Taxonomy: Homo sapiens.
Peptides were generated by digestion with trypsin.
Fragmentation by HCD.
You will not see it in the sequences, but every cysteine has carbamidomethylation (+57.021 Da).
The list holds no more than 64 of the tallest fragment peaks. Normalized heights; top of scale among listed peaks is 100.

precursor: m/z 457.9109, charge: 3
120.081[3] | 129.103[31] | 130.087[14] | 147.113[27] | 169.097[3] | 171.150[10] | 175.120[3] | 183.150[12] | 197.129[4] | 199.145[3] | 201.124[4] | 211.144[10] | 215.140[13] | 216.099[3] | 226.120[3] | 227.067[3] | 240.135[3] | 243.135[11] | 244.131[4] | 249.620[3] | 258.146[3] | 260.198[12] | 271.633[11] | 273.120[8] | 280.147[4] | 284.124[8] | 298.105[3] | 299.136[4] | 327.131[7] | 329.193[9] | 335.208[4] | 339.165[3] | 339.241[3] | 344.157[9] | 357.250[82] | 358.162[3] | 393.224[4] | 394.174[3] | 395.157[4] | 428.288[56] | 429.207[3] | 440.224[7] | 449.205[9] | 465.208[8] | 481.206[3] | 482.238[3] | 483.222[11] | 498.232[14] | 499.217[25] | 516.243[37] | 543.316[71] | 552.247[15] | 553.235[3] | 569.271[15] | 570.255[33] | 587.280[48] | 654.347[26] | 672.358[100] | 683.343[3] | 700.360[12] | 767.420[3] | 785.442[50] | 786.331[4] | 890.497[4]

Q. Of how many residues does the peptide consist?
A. Peptide length = 13 residues.

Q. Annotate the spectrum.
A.
147.113,y1 +K
260.198,y2 +L
357.250,y3 +P
428.288,y4 +A
543.316,y5 +D
672.358,y6 +E
785.442,y7 +L
393.224,y7(2+)
244.131,b2 +DK
516.243,b5 +TNG
587.280,b6 +A
700.360,b7 +L
129.103,y1-H2O
130.087,y1-NH3
339.241,y3-H2O
654.347,y6-H2O
226.120,b2-H2O
498.232,b5-H2O
499.217,b5-NH3
249.620,b5-H2O(2+)
569.271,b6-H2O
570.255,b6-NH3
683.343,b7-NH3
169.097,AP internal
183.150,PL-CO internal
211.144,PL internal
215.140,LE-CO internal
216.099,TN internal
243.135,LE internal
273.120,TNG internal
284.124,DAP internal
344.157,TNGA internal
358.162,LED internal

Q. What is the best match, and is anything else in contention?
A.
#1 DKTNGALEDAPLK 0.99

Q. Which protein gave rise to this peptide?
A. Filensin (BFSP1, Q12934), residues 380 to 392.